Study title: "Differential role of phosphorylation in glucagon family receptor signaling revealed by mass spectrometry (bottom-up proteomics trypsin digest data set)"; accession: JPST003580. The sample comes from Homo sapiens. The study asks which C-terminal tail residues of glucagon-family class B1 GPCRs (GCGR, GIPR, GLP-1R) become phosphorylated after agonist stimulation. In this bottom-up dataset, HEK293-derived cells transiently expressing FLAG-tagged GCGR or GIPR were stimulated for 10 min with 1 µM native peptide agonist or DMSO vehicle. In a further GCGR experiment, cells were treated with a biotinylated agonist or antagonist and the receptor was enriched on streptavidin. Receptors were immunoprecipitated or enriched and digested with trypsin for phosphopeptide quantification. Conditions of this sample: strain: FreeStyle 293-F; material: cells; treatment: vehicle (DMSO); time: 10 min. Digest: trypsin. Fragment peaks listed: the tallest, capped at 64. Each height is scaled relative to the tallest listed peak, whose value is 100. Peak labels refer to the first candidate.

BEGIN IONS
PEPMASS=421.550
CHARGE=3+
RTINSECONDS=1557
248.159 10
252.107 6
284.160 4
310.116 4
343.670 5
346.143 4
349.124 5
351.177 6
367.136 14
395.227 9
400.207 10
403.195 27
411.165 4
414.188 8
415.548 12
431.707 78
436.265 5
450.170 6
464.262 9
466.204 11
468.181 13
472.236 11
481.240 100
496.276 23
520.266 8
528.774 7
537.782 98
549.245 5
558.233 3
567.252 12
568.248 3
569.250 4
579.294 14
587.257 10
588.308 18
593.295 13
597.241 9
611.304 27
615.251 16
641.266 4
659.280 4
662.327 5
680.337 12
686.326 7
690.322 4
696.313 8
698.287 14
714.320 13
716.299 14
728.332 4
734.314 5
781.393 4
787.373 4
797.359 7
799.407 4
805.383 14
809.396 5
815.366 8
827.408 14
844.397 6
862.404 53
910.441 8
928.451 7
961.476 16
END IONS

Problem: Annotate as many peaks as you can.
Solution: y2 248.159 | y3 395.227 | y4 496.276 | y5 611.304 | y6 805.383 | y6++ 403.195 | y7 862.404 | y7++ 431.707 | y8 961.476 | y8++ 481.240 | y9++ 537.782 | y10++ 588.308 | y5-H2O 593.295 | y6-H2O 787.373 | y7-H2O 844.397 | y8-H2O++ 472.236 | y9-H2O++ 528.774 | b3-H2O 284.160 | precursor-H2O+++ 415.548 | GH[+57.0215] internal 252.107 | H[+57.0215]D internal 310.116 | VGH[+57.0215] internal 351.177 | GH[+57.0215]D internal 367.136 | H[+57.0215]DT internal 411.165 | LVGH[+57.0215] internal 464.262 | VGH[+57.0215]D internal 466.204 | GH[+57.0215]DT internal 468.181 | H[+57.0215]DTF internal 558.233

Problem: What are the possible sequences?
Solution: STLVGH[+57.0215]DTFTK
Confidence: very likely, 90%
Next best: none in contention

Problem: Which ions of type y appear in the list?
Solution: y2, y3, y4, y5, y6, y7, y8, y9 and y10.

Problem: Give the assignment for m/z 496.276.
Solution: m/z 496.276 is labelled y4, which refers to the last 4 residues (TFTK), charge 1+.

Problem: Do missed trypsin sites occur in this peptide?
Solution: It has none.